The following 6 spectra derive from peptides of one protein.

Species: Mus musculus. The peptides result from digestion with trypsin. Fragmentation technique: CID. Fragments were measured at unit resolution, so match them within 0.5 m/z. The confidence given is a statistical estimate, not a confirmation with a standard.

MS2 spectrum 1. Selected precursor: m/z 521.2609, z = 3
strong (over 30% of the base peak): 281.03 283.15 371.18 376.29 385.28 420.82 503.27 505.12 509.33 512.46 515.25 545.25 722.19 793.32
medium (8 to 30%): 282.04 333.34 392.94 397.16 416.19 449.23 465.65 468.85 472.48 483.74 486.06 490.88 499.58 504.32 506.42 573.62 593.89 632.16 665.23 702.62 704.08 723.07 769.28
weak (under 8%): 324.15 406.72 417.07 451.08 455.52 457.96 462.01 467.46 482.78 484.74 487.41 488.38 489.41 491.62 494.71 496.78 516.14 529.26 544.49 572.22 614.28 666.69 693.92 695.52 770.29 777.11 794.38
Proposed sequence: (tmt)-ADESHAGC(cam)EK(tmt), high, 99%
Peak identities:
333.34	y3^2
376.29	y1
385.28	b5^2
397.16	y5^2
416.19	b2
417.07	b2 M+1
420.82	b6^2
449.23	b7^2
465.65	y6^2
505.12	y2
509.33	y7^2
515.25	precursor-H2O^3
529.26	b8^2
545.25	b3
573.62	y8^2
593.89	b9^2
614.28	b4-H2O
632.16	b4
665.23	y3
722.19	y4
723.07	y4 M+1
769.28	b5
770.29	b5 M+1
793.32	y5
794.38	y5 M+1

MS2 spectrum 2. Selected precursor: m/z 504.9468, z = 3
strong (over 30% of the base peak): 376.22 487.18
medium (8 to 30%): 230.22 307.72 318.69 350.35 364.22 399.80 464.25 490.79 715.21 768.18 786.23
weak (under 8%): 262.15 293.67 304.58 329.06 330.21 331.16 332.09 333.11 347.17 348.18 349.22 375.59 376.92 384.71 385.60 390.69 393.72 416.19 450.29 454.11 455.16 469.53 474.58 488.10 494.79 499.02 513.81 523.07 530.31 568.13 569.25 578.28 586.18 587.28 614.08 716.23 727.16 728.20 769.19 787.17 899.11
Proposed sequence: (tmt)-SHC(cam)IAEVE(-h2o)K(tmt), fairly high, 90%
Peak identities:
293.67	y3^2
307.72	b3^2
364.22	b4^2
376.22	y1
399.80	b5^2
450.29	y6^2
454.11	b2
464.25	b6^2
487.18	y2
488.10	y2 M+1
513.81	b7^2
530.31	y7^2
614.08	b3
715.21	y4
716.23	y4 M+1
727.16	b4
728.20	b4 M+1
786.23	y5
787.17	y5 M+1

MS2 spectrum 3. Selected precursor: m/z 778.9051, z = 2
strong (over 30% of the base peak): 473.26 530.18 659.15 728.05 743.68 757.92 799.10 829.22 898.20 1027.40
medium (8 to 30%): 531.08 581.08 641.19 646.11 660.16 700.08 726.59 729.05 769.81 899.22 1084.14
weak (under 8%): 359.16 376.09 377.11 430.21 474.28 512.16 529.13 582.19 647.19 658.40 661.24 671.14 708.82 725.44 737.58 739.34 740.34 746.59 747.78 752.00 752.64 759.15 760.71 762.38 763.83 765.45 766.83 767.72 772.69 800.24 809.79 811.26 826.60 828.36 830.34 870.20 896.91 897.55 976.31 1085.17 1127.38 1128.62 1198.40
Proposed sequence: (tmt)-EAC(triox)FAVEGPK(tmt), fairly high, 90%
Peak identities:
376.09	y1
377.11	y1 M+1
430.21	b2
473.26	y2
474.28	y2 M+1
530.18	y3
531.08	y3 M+1
581.08	b3
582.19	b3 M+1
641.19	y4-H2O
659.15	y4
660.16	y4 M+1
700.08	a4
728.05	b4
729.05	b4 M+1
769.81	precursor-H2O^2
799.10	b5
800.24	b5 M+1
829.22	y6
830.34	y6 M+1
870.20	a6
898.20	b6
899.22	b6 M+1
976.31	y7
1027.40	b7
1084.14	b8
1085.17	b8 M+1
1127.38	y8

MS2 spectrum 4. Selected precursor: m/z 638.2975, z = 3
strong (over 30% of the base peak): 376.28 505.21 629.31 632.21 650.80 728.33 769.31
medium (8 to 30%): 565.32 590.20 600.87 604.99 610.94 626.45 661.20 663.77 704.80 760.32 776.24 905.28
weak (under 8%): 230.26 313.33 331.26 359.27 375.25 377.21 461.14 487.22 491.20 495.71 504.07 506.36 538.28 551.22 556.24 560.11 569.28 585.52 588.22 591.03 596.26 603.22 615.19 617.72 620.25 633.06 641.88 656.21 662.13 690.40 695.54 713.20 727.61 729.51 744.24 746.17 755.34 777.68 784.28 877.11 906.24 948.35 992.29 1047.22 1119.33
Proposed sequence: (tmt)-TC(cam)VADESHAGC(triox)EK(tmt), fairly high, 90%
Peak identities:
376.28	y1
377.21	y1 M+1
461.14	y6^2
487.22	y2-H2O
491.20	b2
505.21	y2
506.36	y2 M+1
565.32	b8^2
569.28	y8^2
590.20	b3
591.03	b3 M+1
600.87	b9^2
626.45	y9^2
629.31	b10^2
632.21	precursor-H2O^3
656.21	y3
661.20	b4
704.80	b11^2
713.20	y4
760.32	b12-H2O^2
769.31	b12^2
776.24	b5
784.28	y5
905.28	b6
906.24	b6 M+1
992.29	b7

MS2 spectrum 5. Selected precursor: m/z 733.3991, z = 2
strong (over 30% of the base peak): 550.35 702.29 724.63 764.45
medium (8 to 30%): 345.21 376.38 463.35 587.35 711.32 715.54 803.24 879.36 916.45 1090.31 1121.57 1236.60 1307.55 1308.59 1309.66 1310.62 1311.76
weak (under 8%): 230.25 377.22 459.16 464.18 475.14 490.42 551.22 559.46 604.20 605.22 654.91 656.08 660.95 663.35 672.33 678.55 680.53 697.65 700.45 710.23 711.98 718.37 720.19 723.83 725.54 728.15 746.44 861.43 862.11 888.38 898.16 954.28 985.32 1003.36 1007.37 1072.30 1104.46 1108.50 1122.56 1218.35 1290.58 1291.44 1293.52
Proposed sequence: (tmt)-DNQDTISSK(tmt), high, 99%
Peak identities:
345.21	b1
376.38	y1
377.22	y1 M+1
459.16	b2
463.35	y2
464.18	y2 M+1
550.35	y3
551.22	y3 M+1
559.46	a3
587.35	b3
663.35	y4
702.29	b4
724.63	precursor-H2O^2
746.44	y5-H2O
764.45	y5
803.24	b5
861.43	y6-H2O
879.36	y6
888.38	a6
916.45	b6
985.32	b7-H2O
1003.36	b7
1090.31	b8
1104.46	y8-NH3
1121.57	y8
1122.56	y8 M+1

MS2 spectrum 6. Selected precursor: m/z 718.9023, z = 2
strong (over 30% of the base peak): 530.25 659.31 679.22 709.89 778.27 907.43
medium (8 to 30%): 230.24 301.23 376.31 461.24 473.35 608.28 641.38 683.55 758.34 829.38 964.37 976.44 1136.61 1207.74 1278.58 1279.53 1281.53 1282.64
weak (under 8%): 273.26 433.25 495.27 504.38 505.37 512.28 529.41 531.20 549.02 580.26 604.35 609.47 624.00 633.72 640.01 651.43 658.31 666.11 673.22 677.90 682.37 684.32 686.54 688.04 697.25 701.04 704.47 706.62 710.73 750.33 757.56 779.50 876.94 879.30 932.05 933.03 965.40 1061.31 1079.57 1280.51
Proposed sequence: (tmt)-AC(cam)FAVEGPK(tmt), high, 99%
Peak identities:
273.26	a1
301.23	b1
376.31	y1
433.25	a2
461.24	b2
473.35	y2
512.28	y3-H2O
530.25	y3
531.20	y3 M+1
580.26	a3
608.28	b3
609.47	b3 M+1
641.38	y4-H2O
659.31	y4
679.22	b4
709.89	precursor-H2O^2
750.33	a5
758.34	y5
778.27	b5
829.38	y6
907.43	b6
964.37	b7
965.40	b7 M+1
976.44	y7
1061.31	b8
1136.61	y8

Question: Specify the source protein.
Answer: Albumin (ALB, P02769, Bos taurus).

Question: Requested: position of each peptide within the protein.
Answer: TCVADESHAGCEK (76-88), ADESHAGCEK (79-88), DNQDTISSK (289-297), SHCIAEVEK (310-318), EACFAVEGPK (588-597), ACFAVEGPK (589-597).

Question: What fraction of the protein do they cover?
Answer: They cover 7% of the protein, 41 of its 607 residues.